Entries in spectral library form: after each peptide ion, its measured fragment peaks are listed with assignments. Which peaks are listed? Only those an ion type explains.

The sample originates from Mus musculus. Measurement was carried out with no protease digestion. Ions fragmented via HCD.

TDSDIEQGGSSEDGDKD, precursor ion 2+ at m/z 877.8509
102.0557 ; intensité 9 immonium E
189.0874 ; intensité 23 a2
201.1240 ; intensité 10 int(DI-CO)
203.0669 ; intensité 8 int(DS)
215.1396 ; intensité 14 int(IE-CO)
217.0824 ; intensité 55 b2
229.1190 ; intensité 8 int(DI)
240.0984 ; intensité 7 int(EQ-H2O)
243.1345 ; intensité 8 int(IE)
245.0775 ; intensité 8 int(ED)
258.1091 ; intensité 8 int(EQ)
262.1404 ; intensité 14 y2
300.0840 ; intensité 8 int(DSD-H2O)
304.1146 ; intensité 14 b3
316.1511 ; intensité 11 int(SDI)
318.0942 ; intensité 9 int(DSD)
401.1315 ; intensité 34 b4-H2O
419.1418 ; intensité 98 b4
431.1785 ; intensité 7 int(DSDI)
434.1890 ; intensité 25 y4
445.1939 ; intensité 12 int(SDIE)
486.2205 ; intensité 10 int(DIEQ)
504.2310 ; intensité 33 a5
514.2166 ; intensité 12 b5-H2O
532.2264 ; intensité 37 b5
549.2168 ; intensité 23 y5
643.2564 ; intensité 14 b6-H2O
661.2693 ; intensité 17 b6
765.2911 ; intensité 19 y7
771.3164 ; intensité 8 b7-H2O
852.3237 ; intensité 16 y8
868.8437 ; intensité 12 parent-H2O++
909.3442 ; intensité 22 y9
966.3665 ; intensité 100 y10
1076.4108 ; intensité 9 y11-H2O
1077.3981 ; intensité 41 y11-NH3
1094.4254 ; intensité 43 y11
1205.4583 ; intensité 23 y12-H2O
1223.4696 ; intensité 86 y12
1336.5563 ; intensité 14 y13
1451.5807 ; intensité 15 y14
1538.6034 ; intensité 10 y15
Confidence in the match: 99%

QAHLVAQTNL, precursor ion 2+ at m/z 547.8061
101.0717 ; intensité 59 a1
110.0720 ; intensité 67 immonium H
132.1024 ; intensité 100 y1
228.1352 ; intensité 37 y2-H2O
229.1190 ; intensité 72 y2-NH3
246.1456 ; intensité 60 y2
337.1625 ; intensité 46 b3
450.2471 ; intensité 51 b4
532.2899 ; intensité 38 b5-NH3
603.3274 ; intensité 37 b6-NH3
620.3533 ; intensité 78 b6
748.4129 ; intensité 76 b7
Confidence in the match: 99%

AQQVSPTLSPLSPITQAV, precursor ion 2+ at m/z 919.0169
101.0718 ; intensité 65 immonium Q
118.0870 ; intensité 18 y1
200.1038 ; intensité 66 b2
294.1824 ; intensité 30 int(PTL-H2O)
297.1570 ; intensité 18 int(QVS-H2O)
298.1773 ; intensité 25 int(LSP)
299.1726 ; intensité 28 y3-H2O
301.1518 ; intensité 37 int(TQA)
312.1928 ; intensité 21 int(PTL)
315.1676 ; intensité 18 int(QVS)
317.1832 ; intensité 18 y3
328.1628 ; intensité 100 b3
418.2312 ; intensité 30 y4
427.2319 ; intensité 52 b4
440.2521 ; intensité 30 int(PITQ)
496.2530 ; intensité 19 b5-H2O
508.3152 ; intensité 17 int(PLSPI)
511.2897 ; intensité 36 int(PITQA)
514.2642 ; intensité 54 b5
628.3689 ; intensité 75 y6
715.4020 ; intensité 23 y7
807.4388 ; intensité 23 b8-H2O
825.4496 ; intensité 43 b8
894.4710 ; intensité 19 b9-H2O
912.4814 ; intensité 48 b9
925.5389 ; intensité 66 y9
1012.5723 ; intensité 34 y10
1209.6533 ; intensité 18 b12
1323.7579 ; intensité 23 y13
Confidence in the match: 98%